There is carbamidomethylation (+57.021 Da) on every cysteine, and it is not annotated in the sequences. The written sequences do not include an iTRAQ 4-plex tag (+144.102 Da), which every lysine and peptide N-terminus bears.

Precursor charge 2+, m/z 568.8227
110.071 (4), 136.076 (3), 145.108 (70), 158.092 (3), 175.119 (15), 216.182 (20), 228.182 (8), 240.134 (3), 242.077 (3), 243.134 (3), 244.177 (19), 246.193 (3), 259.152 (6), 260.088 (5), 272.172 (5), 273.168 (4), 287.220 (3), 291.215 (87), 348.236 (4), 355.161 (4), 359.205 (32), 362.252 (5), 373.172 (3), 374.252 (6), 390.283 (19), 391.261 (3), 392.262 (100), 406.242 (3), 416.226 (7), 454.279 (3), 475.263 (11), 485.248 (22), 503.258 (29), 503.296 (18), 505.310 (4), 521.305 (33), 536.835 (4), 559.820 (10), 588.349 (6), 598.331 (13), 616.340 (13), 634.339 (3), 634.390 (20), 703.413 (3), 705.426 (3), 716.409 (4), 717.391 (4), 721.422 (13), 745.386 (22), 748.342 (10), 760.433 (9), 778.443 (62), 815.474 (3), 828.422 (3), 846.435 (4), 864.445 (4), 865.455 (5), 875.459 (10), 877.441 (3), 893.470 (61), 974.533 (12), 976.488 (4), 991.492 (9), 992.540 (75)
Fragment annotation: 291.22: y1; 392.26: y2; 521.31: y3; 634.39: y4; 721.42: y5; 778.44: y6; 893.47: y7; 244.18: b1; 359.21: b2; 416.23: b3; 503.26: b4; 616.34: b5; 745.39: b6; 846.44: b7; 374.25: y2-H2O; 503.30: y3-H2O; 703.41: y5-H2O; 760.43: y6-H2O; 875.46: y7-H2O; 485.25: b4-H2O; 598.33: b5-H2O; 828.42: b7-H2O; 216.18: a1; 475.26: a4; 588.35: a5; 717.39: a6; 559.82: p-H2O²⁺; 242.08: int(N[Deamidated]GS-H2O); 243.13: int(LE); 260.09: int(N[Deamidated]GS); 373.17: int(N[Deamidated]GSL); 145.11: intact tag
Assignment: VN[Deamidated]GSLETK [secure]
Modified residues: deamidation on N2; Monoisotopic mass: 1135.6328 Da; Bonds covered: 7 of 7; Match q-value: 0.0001; Protein match: Non-selective voltage-gated ion channel VDAC1 (Vdac1, Q60932); Protein's organism: Mus musculus; Measured neutral mass: 1135.631 Da; Residues whose order the peaks leave open: none

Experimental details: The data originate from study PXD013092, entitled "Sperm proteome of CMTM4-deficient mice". The sample analysed here came from Mus musculus. The digesting enzyme was trypsin. Recorded on Q Exactive.